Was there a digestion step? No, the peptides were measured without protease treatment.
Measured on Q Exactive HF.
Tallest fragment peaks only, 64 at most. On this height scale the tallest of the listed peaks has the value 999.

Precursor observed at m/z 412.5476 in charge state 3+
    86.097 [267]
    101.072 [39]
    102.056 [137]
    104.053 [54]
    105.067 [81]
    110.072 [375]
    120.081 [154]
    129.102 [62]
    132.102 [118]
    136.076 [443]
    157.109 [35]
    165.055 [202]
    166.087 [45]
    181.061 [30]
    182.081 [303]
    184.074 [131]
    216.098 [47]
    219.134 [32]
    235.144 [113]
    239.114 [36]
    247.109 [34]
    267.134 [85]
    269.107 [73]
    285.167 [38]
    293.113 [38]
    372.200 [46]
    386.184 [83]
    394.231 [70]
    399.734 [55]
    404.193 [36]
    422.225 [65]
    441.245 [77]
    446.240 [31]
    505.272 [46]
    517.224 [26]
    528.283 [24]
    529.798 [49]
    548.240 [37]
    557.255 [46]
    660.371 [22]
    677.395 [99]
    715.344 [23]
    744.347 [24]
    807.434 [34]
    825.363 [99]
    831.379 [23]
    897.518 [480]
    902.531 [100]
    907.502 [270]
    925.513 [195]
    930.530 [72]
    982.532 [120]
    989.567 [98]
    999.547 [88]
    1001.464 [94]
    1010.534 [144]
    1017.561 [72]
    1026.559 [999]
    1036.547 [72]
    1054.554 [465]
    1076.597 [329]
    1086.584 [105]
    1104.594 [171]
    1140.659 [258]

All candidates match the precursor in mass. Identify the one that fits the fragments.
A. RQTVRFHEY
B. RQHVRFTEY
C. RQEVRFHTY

RQHVRFTEY, candidate B.

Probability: 0.99
Interpreted peaks: imm. Q at 101.072; imm. E at 102.056; imm. H at 110.072; imm. F at 120.081; imm. Y at 136.076; y_1 at 182.081; b_2 at 285.167; y_2-H2O at 293.113; a_3 at 394.231; b_3 at 422.225; b_5-NH3 at 660.371; b_5 at 677.395; y_5 at 715.344; b_6-NH3 at 807.434; a_7 at 897.518; b_7-H2O at 907.502; b_7 at 925.513; a_8 at 1026.559; b_8-H2O at 1036.547; b_8 at 1054.554